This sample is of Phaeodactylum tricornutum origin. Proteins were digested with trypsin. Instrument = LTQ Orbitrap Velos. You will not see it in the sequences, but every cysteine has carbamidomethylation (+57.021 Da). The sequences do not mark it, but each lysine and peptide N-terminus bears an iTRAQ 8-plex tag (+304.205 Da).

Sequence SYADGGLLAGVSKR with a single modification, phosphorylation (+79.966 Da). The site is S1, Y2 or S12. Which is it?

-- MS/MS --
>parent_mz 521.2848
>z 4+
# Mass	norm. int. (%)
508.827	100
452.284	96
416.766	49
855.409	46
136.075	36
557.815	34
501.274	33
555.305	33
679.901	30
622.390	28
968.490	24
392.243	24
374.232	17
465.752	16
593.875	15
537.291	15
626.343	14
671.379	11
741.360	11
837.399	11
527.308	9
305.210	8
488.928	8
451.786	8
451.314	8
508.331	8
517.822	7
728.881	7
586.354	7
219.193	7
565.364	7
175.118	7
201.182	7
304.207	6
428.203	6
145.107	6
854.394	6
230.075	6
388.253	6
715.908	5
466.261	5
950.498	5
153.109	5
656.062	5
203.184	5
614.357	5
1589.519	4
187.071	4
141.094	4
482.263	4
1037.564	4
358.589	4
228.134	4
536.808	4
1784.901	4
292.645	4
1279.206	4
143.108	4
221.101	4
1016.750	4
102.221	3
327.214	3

The assignment to S12 agrees with y6++ at 501.274, y7++ at 557.815 and b6 at 855.409, while the assignment to Y2 does not. y6++ at 501.274, y7++ at 557.815 and b6 at 855.409 will fit S12 but will not fit S1. The answer is S12, corresponding to SYADGGLLAGVS[+79.9663]KR.

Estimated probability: 0.99
Labelled peaks:
136.075  immonium Y
175.118  y1
187.071  int. AD
228.134  int. GGL
230.075  int. DGG
305.210  tag ion
388.253  y4-H3PO4++
392.243  b1
416.766  y5-H3PO4++
452.284  y6-H3PO4++
465.752  y5++
501.274  y6++
508.827  y7-H3PO4++
527.308  a2
537.291  b2-H2O
555.305  b2
557.815  y7++
565.364  y8-H3PO4++
593.875  y9-H3PO4++
614.357  y8++
622.390  y10-H3PO4++
626.343  b3
671.379  y10++
679.901  y11-H3PO4++
741.360  b4
837.399  b6-H2O
855.409  b6
968.490  b7